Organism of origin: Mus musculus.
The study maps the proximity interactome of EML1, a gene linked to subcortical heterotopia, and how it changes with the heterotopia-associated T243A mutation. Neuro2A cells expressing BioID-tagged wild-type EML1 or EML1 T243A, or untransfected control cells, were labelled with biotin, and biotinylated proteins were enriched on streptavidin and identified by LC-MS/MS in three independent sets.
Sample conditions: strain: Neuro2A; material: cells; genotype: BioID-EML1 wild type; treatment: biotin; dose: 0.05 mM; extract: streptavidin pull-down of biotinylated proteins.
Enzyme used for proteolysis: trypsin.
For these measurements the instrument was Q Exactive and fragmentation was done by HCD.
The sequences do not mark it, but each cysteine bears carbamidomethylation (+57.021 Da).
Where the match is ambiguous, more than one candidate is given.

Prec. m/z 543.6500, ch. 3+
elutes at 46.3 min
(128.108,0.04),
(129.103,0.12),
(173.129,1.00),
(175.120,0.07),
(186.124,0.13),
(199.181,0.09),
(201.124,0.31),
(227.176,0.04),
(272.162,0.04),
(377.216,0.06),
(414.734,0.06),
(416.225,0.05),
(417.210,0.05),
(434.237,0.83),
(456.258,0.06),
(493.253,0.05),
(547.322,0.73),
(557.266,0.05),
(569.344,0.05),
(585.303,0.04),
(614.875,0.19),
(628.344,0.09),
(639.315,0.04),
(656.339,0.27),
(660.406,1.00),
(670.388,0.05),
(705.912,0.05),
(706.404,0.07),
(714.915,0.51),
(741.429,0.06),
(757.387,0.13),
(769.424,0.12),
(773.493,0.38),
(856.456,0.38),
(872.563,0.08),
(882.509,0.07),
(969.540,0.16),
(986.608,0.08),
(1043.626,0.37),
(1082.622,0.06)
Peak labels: 175.12 y1 +R; 377.22 y3 +TT; 434.24 y4 +G; 547.32 y5 +I; 660.41 y6 +L; 773.49 y7 +I; 872.56 y8 +V; 986.61 y9 +N; 1043.63 y10 +G; 614.88 y12 2+ +GK; 714.92 y14 2+ +AE; 201.12 b2 +TV; 272.16 b3 +A; 757.39 b8; 856.46 b9 +V; 969.54 b10 +I; 1082.62 b11 +L; 416.23 y4-H2O; 417.21 y4-NH3; 670.39 y13-H2O 2+; 705.91 y14-H2O 2+; 706.40 y14-NH3 2+; 173.13 a2; 186.12 internal GK; 199.18 internal IL-CO; 227.18 internal IL
Assignment: TVAEGKGNVILIGTTR 0.99
Formula: C70H125N21O23
Calculated mass: 1627.9257 Da
Backbone bonds with an ion: 12 of 15
Source protein: Echinoderm microtubule-associated protein-like 1 (Eml1, Q05BC3)
Taxon: Mus musculus